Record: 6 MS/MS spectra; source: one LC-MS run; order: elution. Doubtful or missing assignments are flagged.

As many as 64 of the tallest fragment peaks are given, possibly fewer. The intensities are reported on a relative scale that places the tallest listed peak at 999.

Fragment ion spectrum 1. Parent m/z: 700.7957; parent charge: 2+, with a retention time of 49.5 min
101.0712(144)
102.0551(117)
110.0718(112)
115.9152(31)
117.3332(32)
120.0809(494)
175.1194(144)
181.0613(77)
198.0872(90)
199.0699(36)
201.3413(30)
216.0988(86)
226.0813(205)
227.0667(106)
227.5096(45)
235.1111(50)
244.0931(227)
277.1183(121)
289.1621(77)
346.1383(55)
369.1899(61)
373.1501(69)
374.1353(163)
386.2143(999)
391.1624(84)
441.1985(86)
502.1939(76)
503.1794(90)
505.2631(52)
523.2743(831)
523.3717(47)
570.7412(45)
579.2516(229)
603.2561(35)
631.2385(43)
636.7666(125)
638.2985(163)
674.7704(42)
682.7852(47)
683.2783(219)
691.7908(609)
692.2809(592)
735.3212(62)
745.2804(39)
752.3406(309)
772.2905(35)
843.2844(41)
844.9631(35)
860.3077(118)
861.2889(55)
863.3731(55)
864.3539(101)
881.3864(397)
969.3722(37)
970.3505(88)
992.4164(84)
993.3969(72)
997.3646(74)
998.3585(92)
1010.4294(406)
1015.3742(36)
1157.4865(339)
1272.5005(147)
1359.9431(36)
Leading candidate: QDFEENDHPNR
ID confidence: 99%
Next best: none close
Calculated mass: 1399.5753 Da; Precursor mass error: +1.1 ppm; Backbone bonds with an ion: 10 of 10; Source protein: Cytochrome b-c1 complex subunit 1, mitochondrial (COR1, P07256); Cleavage: one end was not made by the enzyme
Peak annotations:
386.2143	y3
523.2743	y4
691.7908	parent-H2O++
692.2809	parent-NH3++
120.0809	imm(F)
1010.4294	y8
881.3864	y7
1157.4865	y9
752.3406	y6
579.2516	y9++
244.0931	b2
226.0813	b2-H2O
638.2985	y5
374.1353	b3-NH3
175.1194	y1
101.0712	a1
636.7666	y10++
277.1183	internal-FE
860.3077	b7-H2O
102.0551	imm(E)
110.0718	imm(H)
227.0667	b2-NH3
864.3539	y7-NH3
998.3585	b8-NH3
503.1794	b4-NH3
216.0988	a2
441.1985	y7++
992.4164	y8-H2O
391.1624	b3
289.1621	y2
502.1939	b4-H2O
997.3646	b8-H2O
993.3969	y8-NH3
373.1501	b3-H2O
735.3212	y6-NH3
369.1899	y3-NH3
861.2889	b7-NH3
863.3731	y7-H2O
505.2631	y4-H2O
570.7412	y9-NH3++
631.2385	b5-H2O
745.2804	b6-H2O
1015.3742	b8

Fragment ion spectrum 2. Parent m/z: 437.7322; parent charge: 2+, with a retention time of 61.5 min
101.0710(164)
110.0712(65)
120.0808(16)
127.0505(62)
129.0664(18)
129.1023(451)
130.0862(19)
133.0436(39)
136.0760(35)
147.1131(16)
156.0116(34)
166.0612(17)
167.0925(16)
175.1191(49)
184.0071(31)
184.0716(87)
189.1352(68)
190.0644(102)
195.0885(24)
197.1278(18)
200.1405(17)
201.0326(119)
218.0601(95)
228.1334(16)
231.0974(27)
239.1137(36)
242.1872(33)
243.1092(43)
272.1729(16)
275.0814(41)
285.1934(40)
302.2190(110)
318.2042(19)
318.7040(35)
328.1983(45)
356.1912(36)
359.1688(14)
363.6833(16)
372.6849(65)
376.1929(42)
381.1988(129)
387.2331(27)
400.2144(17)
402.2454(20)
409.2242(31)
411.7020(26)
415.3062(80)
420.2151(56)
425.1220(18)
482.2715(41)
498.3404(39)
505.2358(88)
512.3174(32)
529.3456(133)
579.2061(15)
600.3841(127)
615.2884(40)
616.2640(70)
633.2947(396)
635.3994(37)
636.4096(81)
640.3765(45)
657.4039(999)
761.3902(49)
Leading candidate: GC[Carbamidomethyl]GANILR[Methyl]
ID confidence: 90%
Next best: none close
Calculated mass: 873.4491 Da; Precursor mass error: +0.9 ppm; Backbone bonds with an ion: 7 of 7
Peak annotations:
657.4039	y6
529.3456	y4
600.3841	y5
302.2190	y2
190.0644	a2
218.0601	b2
415.3062	y3
189.1352	y1
640.3765	y6-NH3
243.1092	internal-GAN
275.0814	b3
285.1934	y2-NH3
133.0436	imm(C(cam))
356.1912	internal-GANI
512.3174	y4-NH3
409.2242	y7++

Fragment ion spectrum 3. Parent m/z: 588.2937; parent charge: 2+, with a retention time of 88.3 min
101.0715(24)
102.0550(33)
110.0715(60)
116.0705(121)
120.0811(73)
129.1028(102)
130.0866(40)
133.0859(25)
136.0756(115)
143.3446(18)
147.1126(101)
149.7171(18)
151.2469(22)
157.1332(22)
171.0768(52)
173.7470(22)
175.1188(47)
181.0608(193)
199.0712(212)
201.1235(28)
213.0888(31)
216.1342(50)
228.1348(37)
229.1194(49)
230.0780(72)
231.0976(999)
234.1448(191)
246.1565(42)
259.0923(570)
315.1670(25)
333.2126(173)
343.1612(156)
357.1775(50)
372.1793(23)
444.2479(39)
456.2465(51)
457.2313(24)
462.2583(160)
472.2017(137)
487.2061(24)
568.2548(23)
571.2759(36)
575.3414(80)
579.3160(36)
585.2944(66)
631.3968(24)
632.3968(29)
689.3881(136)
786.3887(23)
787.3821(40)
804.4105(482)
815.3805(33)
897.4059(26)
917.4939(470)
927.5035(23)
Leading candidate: not identified

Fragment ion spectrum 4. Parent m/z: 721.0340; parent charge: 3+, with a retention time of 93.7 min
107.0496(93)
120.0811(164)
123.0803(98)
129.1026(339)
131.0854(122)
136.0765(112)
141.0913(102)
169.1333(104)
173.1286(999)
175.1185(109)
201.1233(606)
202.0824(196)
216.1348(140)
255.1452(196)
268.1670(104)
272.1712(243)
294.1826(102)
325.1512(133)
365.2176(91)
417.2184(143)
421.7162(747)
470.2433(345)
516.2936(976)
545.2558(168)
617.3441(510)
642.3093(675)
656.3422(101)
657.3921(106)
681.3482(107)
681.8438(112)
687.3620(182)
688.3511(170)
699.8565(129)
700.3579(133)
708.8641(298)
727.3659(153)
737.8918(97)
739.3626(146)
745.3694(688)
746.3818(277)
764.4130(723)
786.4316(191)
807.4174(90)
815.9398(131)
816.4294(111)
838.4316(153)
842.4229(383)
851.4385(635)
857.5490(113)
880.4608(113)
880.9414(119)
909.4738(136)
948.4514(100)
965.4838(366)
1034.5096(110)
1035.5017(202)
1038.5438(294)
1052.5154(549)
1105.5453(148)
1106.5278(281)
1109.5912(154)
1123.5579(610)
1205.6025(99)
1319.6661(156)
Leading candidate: TVSKAQ[Deamidated]EPPVASNSFTPFPR
ID confidence: 95%
Next best: none close
Calculated mass: 2160.0851 Da; Precursor mass error: -2.3 ppm; Backbone bonds with an ion: 13 of 19; Source protein: Dihydrolipoyllysine-residue succinyltransferase component of 2-oxoglutarate dehydrogenase complex, mitochondrial (KGD2, P19262)
Peak annotations:
173.1286	a2
516.2936	y4
421.7162	b8++
764.4130	y6
745.3694	b7
851.4385	y7
1123.5579	y10
201.1233	b2
1052.5154	y9
617.3441	y5
842.4229	b8
965.4838	y8
470.2433	b9++
708.8641	y13++
1038.5438	b10
1106.5278	y10-NH3
272.1712	y2
1035.5017	y9-NH3
202.0824	internal-SN
255.1452	y2-NH3
120.0811	imm(F)
1319.6661	y12
1109.5912	b11
727.3659	b7-H2O
1105.5453	y10-H2O
417.2184	y7-H2O++
216.1348	internal-SK
700.3579	y13-NH3++
699.8565	y13-H2O++
1034.5096	y9-H2O
175.1185	y1
268.1670	internal-PVA
294.1826	internal-PPV
948.4514	y8-NH3
1205.6025	y11-NH3
365.2176	internal-PPVA

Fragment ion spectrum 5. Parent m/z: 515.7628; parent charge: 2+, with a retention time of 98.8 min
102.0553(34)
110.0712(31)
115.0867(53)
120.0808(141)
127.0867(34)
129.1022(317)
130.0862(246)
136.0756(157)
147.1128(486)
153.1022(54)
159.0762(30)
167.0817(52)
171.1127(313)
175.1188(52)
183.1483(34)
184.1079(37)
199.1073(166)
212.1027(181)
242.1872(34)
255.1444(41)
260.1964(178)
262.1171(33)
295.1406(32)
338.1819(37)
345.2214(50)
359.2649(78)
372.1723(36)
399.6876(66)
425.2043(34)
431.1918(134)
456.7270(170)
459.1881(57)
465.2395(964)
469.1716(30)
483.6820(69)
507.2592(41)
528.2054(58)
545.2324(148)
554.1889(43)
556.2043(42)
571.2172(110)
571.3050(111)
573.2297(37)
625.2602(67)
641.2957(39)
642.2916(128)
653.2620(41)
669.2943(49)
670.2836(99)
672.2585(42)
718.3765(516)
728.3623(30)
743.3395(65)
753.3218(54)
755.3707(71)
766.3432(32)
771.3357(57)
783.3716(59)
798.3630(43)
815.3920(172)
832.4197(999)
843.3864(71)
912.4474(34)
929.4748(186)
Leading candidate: TPNFD[Dehydrated]DVLK
ID confidence: 45%
Next best: TPNFDD[Dehydrated]VLK (40%)
Same sequence; the site is what is uncertain.
Source protein: Cytochrome b-c1 complex subunit Rieske, mitochondrial (RIP1, P08067)
Peak annotations, taking the likeliest candidate:
832.4197	y7
465.2395	y8++
718.3765	y6
147.1128	y1
129.1022	y1-H2O
171.1127	a2
130.0862	y1-NH3
929.4748	y8
212.1027	internal-PN
260.1964	y2
815.3920	y7-NH3
456.7270	y8-NH3++
199.1073	b2
120.0808	imm(F)
571.3050	y5
571.2172	internal-PNFD[Dehydrated]D
670.2836	internal-PNFD[Dehydrated]DV
359.2649	y3
743.3395	a7
771.3357	b7
459.1881	internal-FD[Dehydrated]DV
753.3218	b7-H2O
672.2585	b6
184.1079	internal-PN-CO
912.4474	y8-NH3
242.1872	y2-H2O
425.2043	internal-D[Dehydrated]DVL
262.1171	internal-NF
295.1406	b3-H2O

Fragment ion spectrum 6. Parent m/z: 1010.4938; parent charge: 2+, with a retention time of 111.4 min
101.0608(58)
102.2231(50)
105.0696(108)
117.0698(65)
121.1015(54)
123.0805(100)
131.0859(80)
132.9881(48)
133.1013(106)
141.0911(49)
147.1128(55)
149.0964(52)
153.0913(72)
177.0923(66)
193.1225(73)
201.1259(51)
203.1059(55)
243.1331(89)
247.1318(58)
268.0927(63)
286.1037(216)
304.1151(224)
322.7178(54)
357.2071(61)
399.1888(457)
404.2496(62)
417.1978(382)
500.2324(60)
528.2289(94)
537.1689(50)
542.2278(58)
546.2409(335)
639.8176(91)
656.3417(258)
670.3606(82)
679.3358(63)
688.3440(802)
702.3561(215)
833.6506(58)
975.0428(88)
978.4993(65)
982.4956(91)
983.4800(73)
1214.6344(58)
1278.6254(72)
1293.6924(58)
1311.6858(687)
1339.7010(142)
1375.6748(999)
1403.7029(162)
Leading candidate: [Formyl]-STSIEVPPM[Oxidation]AESLTEGSLK
ID confidence: 35%
Next best: none close
Peak annotations:
1375.6748	y13
688.3440	y13++
1311.6858	y13-CH4SO
399.1888	b4-H2O
417.1978	b4
546.2409	b5
656.3417	y13-CH4SO++
304.1151	b3
286.1037	b3-H2O
528.2289	b5-H2O
639.8176	y12++
243.1331	internal-IE
1278.6254	y12
978.4993	parent-CH4SO++
679.3358	y13-H2O++
404.2496	y4
542.2278	internal-PPM[Oxidation]AE
1214.6344	y12-CH4SO
147.1128	y1

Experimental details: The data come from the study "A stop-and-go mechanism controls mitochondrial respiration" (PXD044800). The sample originates from Saccharomyces cerevisiae. Sample conditions: material: mitochondria. The digestion used trypsin. The peptides were measured on Orbitrap Exploris 480.